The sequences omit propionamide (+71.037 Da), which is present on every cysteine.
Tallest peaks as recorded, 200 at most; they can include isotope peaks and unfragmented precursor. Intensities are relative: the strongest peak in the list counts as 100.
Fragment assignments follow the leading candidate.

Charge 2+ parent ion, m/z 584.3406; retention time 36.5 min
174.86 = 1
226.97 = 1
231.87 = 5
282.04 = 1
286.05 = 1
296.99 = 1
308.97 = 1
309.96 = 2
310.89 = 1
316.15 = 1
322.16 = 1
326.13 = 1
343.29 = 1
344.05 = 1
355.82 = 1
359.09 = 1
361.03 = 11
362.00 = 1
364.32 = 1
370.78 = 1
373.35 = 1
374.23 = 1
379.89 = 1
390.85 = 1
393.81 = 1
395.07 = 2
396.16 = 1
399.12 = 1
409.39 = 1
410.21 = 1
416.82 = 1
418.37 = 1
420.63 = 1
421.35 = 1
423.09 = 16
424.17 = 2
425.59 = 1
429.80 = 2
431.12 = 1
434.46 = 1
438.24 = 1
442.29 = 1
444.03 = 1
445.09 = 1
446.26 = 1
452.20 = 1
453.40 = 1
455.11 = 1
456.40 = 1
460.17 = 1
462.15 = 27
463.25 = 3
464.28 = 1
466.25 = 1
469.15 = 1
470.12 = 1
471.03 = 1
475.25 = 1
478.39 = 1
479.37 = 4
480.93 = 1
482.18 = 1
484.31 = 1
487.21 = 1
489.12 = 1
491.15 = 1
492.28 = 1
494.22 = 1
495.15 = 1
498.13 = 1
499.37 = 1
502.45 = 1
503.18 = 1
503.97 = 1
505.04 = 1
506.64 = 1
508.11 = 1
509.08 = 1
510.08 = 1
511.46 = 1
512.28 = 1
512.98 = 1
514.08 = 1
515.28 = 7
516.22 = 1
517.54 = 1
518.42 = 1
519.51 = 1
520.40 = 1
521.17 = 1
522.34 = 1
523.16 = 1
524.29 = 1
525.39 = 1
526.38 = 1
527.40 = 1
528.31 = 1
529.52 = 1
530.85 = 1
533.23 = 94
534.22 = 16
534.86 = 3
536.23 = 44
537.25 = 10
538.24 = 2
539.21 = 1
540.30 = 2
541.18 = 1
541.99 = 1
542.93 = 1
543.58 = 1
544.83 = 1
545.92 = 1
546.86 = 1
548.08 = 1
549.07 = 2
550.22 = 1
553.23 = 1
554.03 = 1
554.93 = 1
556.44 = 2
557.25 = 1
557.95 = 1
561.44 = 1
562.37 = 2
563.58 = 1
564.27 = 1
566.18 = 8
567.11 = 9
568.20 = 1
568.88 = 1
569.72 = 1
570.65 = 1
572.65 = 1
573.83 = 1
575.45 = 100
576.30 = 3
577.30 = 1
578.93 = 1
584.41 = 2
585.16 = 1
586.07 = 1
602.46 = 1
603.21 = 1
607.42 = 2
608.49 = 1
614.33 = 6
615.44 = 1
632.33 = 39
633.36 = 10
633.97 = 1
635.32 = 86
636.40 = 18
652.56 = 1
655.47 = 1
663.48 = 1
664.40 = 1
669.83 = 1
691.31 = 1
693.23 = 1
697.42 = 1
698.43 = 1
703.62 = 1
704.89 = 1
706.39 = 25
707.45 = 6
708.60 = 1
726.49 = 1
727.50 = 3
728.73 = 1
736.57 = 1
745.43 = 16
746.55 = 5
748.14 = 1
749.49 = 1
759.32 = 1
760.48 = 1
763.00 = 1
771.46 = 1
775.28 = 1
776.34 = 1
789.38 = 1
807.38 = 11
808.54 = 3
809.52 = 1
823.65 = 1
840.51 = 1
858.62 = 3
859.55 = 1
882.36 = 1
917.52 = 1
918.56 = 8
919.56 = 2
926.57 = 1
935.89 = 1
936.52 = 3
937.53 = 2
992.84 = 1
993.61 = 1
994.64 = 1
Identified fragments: 361.03 = y2, 462.15 = y3, 479.37 = b5, 706.39 = b7, 807.38 = b8, 936.52 = y8-H2O, 575.45 = precursor-H2O^2, 362.00 = y2+i, 463.25 = y3+i, 707.45 = b7+i, 808.54 = b8+i, 937.53 = y8-H2O+i
First choice: GRPAPKVTWR (confidence 95%)
Intensity explained: 27%; Bond coverage: 3 of 9

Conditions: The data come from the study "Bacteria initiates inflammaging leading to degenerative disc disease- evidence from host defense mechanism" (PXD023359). The sample is from Homo sapiens. Peptides were generated by digestion with trypsin. Setup: LTQ Orbitrap Velos, CID. Fragment tolerance: 0.5 m/z.